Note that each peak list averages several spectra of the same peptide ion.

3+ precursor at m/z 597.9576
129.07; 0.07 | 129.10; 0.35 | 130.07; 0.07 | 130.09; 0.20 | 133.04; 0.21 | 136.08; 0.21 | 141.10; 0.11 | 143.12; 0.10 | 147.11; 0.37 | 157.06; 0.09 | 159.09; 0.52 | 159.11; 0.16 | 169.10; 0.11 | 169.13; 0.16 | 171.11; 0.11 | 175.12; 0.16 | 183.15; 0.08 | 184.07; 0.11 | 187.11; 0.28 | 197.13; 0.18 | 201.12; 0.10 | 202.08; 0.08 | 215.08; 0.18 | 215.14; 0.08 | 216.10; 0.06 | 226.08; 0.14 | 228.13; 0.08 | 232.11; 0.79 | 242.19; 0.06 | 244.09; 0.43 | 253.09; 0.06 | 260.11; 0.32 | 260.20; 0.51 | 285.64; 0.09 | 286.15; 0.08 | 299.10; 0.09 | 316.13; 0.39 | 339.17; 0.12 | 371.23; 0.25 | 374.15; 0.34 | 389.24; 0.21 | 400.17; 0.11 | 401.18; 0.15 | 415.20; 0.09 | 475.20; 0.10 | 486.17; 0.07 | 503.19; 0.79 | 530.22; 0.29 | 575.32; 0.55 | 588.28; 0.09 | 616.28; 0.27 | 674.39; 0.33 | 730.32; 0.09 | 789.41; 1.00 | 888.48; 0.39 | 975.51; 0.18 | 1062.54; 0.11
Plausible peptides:
1. C[Carbamidomethyl]VNELNSSVDVWELK (99%)
Mods: carbamidomethylation on C1 | Chemical formula: C77H122N20O27S | Monoisotopic mass: 1790.8509 Da | Intensity explained: 83% | From protein: 6-phosphogluconolactonase (pgl, P52697) | Order not shown by the fragments: C1-V2
Annotated peaks: 147.11 = y1; 260.20 = y2; 389.24 = y3; 575.32 = y4; 674.39 = y5; 789.41 = y6; 888.48 = y7; 975.51 = y8; 1062.54 = y9; 260.11 = b2; 374.15 = b3; 503.19 = b4; 616.28 = b5; 730.32 = b6; 129.10 = y1-H2O; 130.09 = y1-NH3; 242.19 = y2-H2O; 371.23 = y3-H2O; 486.17 = b4-NH3; 133.04 = a1; 232.11 = a2; 475.20 = a4; 588.28 = a5; 159.11 = internal SV-CO; 169.10 = internal SV-H2O; 184.07 = internal NS-H2O; 187.11 = internal SV; 202.08 = internal NS; 216.10 = internal NE-CO; 226.08 = internal NE-H2O; 228.13 = internal LN; 244.09 = internal NE; 286.15 = internal VW; 316.13 = internal WE; 401.18 = internal DVW; 415.20 = internal VWE; 530.22 = internal DVWE; 159.09 = imm. W

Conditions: The sample was obtained from Escherichia coli. Fragmentation technique: HCD.